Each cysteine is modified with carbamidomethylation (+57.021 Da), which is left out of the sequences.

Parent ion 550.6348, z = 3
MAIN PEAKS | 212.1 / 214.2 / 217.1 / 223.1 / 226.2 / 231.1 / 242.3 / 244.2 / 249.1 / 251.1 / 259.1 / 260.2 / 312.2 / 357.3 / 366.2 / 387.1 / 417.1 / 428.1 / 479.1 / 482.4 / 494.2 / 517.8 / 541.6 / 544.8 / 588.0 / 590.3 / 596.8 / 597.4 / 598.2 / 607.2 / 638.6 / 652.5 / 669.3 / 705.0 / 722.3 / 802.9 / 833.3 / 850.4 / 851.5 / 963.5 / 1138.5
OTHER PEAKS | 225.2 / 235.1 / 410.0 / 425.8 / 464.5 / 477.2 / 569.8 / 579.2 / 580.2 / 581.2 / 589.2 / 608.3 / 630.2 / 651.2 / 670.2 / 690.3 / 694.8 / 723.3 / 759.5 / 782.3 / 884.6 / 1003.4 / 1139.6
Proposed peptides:
1. QISEGTAIQDIHLPK (prob. 0.99)
Modified residues: none
Elemental formula: C72H120N20O24
Theoretical neutral mass: 1648.8784 Da
Precursor error: +2.5 ppm
Explained intensity: 50%
Backbone bonds with an ion: 10 of 14
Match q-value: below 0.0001
From protein: Chromosome-anchoring protein RacA (racA, P45870)
Location: 52-66
Organism: Bacillus subtilis
Measured neutral mass: 1648.883 Da
Stretches of unproven order: Q1-I2, S3-E4, G5-T6, P14-K15
Peaks accounted for:
  244.2 y2
  544.8 p-H2O+++
  214.2 a2
  850.4 y7
  705.0 y13++
  607.2 y5
  357.3 y3
  596.8 y11++
  722.3 y6
  482.4 y8++
  494.2 y4
  517.8 y9++
  963.5 y8
  1138.5 b11-H2O
  851.5 y7 isotope
  242.3 b2
  226.2 y2-H2O
  569.8 b11-H2O++
  425.8 y7++
  477.2 y4-NH3
  608.3 y5 isotope
  579.2 b11++
  1139.6 b11-H2O isotope
  723.3 y6 isotope
  782.3 b8-H2O
  694.8 b13-H2O++

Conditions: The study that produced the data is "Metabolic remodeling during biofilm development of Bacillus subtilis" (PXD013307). Species: Bacillus subtilis subsp. subtilis NCIB 3610 = ATCC 6051 = DSM 10. Experimental condition: strain: NCIB 3610; material: pellicle biofilm cells; time: 32 h. Protease used: trypsin. Fragmentation method: HCD. Fragment tolerance: 0.5 m/z.